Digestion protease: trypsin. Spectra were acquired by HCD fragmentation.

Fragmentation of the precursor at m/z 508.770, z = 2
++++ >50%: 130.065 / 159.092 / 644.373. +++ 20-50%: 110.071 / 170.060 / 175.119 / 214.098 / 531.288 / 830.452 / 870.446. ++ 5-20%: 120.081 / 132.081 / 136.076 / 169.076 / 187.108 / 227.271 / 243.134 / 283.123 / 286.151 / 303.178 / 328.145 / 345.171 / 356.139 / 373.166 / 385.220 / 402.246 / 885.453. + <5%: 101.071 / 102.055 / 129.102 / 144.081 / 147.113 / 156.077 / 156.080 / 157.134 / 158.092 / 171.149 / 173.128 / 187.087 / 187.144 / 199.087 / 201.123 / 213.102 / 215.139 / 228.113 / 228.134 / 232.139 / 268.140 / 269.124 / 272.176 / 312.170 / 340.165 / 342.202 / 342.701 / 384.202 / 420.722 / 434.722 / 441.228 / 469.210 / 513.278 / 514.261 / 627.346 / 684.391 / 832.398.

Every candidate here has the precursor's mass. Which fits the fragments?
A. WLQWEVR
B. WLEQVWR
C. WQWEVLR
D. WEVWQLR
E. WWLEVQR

Choose E, WWLEVQR. Matched b and y ions: 2 for A, 2 for B, 2 for C, 2 for D and 7 for E.

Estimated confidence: 99%
Fragment matches: immonium Q = 101.071, immonium E = 102.055, y1-NH3 = 158.092, immonium W = 159.092, y1 = 175.119, int LE-CO = 215.139, int VQ = 228.134, int LE = 243.134, y2-NH3 = 286.151, y2 = 303.178, int LEV = 342.202, a2 = 345.171, b2 = 373.166, y3-NH3 = 385.220, y3 = 402.246, y4-H2O = 513.278, y4-NH3 = 514.261, y4 = 531.288, y5-NH3 = 627.346, y5 = 644.373, y6 = 830.452